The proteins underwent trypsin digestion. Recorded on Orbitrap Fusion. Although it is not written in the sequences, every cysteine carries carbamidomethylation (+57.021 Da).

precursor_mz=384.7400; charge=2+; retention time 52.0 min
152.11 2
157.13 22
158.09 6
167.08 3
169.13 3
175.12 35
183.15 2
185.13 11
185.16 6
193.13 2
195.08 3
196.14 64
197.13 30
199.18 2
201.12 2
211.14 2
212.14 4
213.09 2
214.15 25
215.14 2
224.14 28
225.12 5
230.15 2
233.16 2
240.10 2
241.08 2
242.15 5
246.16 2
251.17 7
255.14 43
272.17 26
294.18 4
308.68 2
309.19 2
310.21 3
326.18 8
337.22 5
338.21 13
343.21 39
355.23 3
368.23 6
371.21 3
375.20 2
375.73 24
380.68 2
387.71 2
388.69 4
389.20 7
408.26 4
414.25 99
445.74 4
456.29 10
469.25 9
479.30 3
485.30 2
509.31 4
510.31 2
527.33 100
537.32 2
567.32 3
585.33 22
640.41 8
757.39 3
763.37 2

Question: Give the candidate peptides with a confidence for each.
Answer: QLLAAPR
Confidence: near certain

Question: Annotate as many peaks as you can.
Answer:
527.33 → y5
414.25 → y4
255.14 → y2-17
343.21 → y3
175.12 → y1
224.14 → b2-18
272.17 → y2
214.15 → a2
375.73 → precursor-18^2
157.13 → internal LA-28
338.21 → b3-17
185.13 → internal LA
640.41 → y6
326.18 → y3-17
158.09 → y1-17
242.15 → b2
337.22 → b3-18
225.12 → b2-17
408.26 → b4-18
479.30 → b5-18
355.23 → b3

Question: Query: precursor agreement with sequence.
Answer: With a calculated m/z of 384.7400, the error comes to +0.1 ppm.